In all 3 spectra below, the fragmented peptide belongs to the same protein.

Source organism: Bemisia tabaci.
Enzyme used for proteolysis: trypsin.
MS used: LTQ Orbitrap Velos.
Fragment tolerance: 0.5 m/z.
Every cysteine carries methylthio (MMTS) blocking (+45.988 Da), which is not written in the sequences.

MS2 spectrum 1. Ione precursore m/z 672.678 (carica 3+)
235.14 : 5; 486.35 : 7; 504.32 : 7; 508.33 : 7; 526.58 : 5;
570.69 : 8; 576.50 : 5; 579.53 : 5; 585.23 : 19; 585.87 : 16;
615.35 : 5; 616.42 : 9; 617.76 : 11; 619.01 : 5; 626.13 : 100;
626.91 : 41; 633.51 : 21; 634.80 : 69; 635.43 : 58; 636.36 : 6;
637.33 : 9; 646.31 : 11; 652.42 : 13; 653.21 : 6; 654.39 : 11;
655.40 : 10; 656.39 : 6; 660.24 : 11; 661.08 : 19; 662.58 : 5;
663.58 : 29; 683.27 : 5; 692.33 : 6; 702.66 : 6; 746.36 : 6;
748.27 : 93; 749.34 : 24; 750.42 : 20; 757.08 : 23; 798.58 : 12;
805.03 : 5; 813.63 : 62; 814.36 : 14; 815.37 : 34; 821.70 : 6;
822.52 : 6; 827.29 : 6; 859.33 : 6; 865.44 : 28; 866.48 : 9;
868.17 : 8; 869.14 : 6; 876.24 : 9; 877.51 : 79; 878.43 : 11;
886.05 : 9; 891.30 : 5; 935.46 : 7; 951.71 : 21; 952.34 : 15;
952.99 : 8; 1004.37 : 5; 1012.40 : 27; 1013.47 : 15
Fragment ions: 508.33 y4, 637.33 y5 +E, 750.42 y6 +L, 865.44 y7 +D, 1012.40 y8 +F, 570.69 y9++ +K, 634.80 y10++ +Q, 692.33 y11++ +D, 757.08 y12++ +E, 813.63 y13++ +L, 877.51 y14++ +K, 952.34 y15++ +C, 504.32 b4, 748.27 b6 +ED, 876.24 b7 +Q, 1004.37 b8 +K, 576.50 b9++ +F, 886.05 b14++, 935.46 b15++ +V, 615.35 b5-H2O, 859.33 b7-NH3, 235.14 a2, 749.34 b6 isotope, 866.48 y7 isotope, 1013.47 y8 isotope
Hits: {"ICKLEDQKFDLEYVVK": "99%"}

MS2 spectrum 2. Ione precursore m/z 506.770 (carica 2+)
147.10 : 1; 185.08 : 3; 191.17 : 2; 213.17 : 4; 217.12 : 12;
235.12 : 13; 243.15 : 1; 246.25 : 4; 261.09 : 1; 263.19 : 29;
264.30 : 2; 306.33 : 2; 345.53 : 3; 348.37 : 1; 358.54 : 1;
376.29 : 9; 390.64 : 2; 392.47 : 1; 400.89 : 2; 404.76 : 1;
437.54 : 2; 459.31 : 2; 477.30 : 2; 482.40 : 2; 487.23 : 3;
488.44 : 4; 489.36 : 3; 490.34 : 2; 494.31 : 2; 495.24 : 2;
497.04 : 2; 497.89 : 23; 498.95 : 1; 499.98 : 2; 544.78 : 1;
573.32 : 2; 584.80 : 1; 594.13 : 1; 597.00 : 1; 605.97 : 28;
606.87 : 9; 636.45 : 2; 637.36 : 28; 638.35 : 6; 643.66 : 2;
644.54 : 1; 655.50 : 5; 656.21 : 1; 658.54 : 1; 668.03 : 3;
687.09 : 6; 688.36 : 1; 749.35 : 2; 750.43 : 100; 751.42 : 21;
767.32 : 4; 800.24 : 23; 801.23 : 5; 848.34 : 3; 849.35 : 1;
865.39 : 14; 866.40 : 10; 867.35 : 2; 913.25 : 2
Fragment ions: 246.25 y2 +VK, 637.36 y5 +EYV, 750.43 y6 +L, 865.39 y7 +D, 263.19 b2 +FD, 376.29 b3 +L, 767.32 b6 +EYV, 487.23 b4-H2O, 749.35 b6-H2O, 235.12 a2, 477.30 a4, 497.89 precursor-H2O++, 638.35 y5 isotope, 751.42 y6 isotope
Hits: {"FDLEYVVK": "99%"}

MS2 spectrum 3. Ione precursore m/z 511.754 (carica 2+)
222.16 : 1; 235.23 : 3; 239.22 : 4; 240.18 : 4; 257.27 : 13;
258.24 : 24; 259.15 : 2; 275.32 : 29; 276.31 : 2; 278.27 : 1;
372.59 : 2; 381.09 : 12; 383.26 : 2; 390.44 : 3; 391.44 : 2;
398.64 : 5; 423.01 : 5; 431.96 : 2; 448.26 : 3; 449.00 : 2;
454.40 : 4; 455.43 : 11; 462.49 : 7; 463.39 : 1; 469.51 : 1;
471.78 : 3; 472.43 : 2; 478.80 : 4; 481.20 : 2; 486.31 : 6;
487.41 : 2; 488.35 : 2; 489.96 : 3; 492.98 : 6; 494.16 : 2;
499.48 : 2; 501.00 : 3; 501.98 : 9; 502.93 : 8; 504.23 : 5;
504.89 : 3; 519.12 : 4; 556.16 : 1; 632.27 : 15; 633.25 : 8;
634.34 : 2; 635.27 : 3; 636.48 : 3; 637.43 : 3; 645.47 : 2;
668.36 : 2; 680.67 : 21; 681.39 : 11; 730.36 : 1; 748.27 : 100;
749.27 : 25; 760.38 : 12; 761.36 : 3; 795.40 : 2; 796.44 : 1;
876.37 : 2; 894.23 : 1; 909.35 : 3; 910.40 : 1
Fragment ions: 519.12 y4, 632.27 y5 +L, 760.38 y6 +K, 381.09 y6++, 909.35 y7 +C, 455.43 y7++, 504.23 b4, 633.25 b5 +E, 748.27 b6 +D, 876.37 b7 +Q, 486.31 b4-H2O, 487.41 b4-H2O isotope, 634.34 b5 isotope, 749.27 b6 isotope, 761.36 y6 isotope, 910.40 y7 isotope
Hits: {"ICKLEDQK": "99%"}

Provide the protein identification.
Troponin I (BEMITA_LOCUS4324, A0A9P0CE93).

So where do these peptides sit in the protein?
ICKLEDQK (109-116), ICKLEDQKFDLEYVVK (109-124), FDLEYVVK (117-124).

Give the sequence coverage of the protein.
Sequence coverage is 4% (16 of 442 residues).